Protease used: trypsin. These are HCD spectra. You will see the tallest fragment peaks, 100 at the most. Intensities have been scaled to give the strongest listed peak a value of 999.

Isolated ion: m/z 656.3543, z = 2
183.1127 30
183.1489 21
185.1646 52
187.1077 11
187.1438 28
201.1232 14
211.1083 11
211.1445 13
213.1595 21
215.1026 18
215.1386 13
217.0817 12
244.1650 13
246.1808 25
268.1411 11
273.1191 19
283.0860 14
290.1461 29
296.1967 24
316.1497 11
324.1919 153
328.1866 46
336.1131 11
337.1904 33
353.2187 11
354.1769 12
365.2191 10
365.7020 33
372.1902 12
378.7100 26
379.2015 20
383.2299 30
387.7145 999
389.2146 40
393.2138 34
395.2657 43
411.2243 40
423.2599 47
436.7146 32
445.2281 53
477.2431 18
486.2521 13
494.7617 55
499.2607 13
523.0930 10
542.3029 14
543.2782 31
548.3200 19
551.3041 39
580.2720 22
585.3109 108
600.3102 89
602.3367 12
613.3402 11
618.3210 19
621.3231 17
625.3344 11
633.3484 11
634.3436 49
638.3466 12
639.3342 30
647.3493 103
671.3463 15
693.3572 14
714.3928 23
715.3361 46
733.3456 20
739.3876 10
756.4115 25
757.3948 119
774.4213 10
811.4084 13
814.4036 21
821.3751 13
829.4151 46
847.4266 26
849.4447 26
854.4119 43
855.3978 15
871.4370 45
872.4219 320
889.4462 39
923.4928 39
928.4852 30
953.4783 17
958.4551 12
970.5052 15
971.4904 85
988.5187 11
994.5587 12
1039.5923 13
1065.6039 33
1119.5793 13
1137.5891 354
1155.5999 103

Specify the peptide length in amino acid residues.
Residues: 12.

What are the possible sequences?
1. (pyro)-QVLVDTAGRVDR (near certain)

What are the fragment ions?
* 183.1127 = a2
* 185.1646 = internal VL-CO
* 187.1077 = internal VD-CO
* 211.1083 = b2
* 213.1595 = internal VL
* 215.1026 = internal VD
* 217.0817 = internal DT
* 273.1191 = y2-NH3
* 290.1461 = y2
* 296.1967 = a3
* 316.1497 = internal VDT
* 324.1919 = b3
* 328.1866 = y6-H2O^2
* 337.1904 = y6^2
* 372.1902 = y3-NH3
* 378.7100 = y7-H2O^2
* 379.2015 = y7-NH3^2
* 387.7145 = y7^2
* 389.2146 = y3
* 395.2657 = a4
* 423.2599 = b4
* 436.7146 = y8-NH3^2
* 445.2281 = y8^2
* 486.2521 = y9-NH3^2
* 494.7617 = y9^2
* 542.3029 = y10-H2O^2
* 551.3041 = y10^2
* 585.3109 = y5-NH3
* 602.3367 = y5
* 621.3231 = b6-H2O
* 639.3342 = b6
* 647.3493 = p-H2O^2
* 756.4115 = y7-H2O
* 757.3948 = y7-NH3
* 774.4213 = y7
* 871.4370 = y8-H2O
* 872.4219 = y8-NH3
* 889.4462 = y8
* 923.4928 = b9
* 970.5052 = y9-H2O
* 971.4904 = y9-NH3
* 988.5187 = y9
* 1119.5793 = b11-H2O
* 1137.5891 = b11

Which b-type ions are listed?
b2, b3, b4, b6, b9 and b11.

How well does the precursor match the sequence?
Theoretical m/z 656.3544; mass error -0.2 ppm.

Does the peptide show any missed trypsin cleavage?
Missed after R9; count 1.

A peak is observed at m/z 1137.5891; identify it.
The signal at m/z 1137.5891 corresponds to b11, namely the first 11 residues (QVLVDTAGRVD), charge 1+.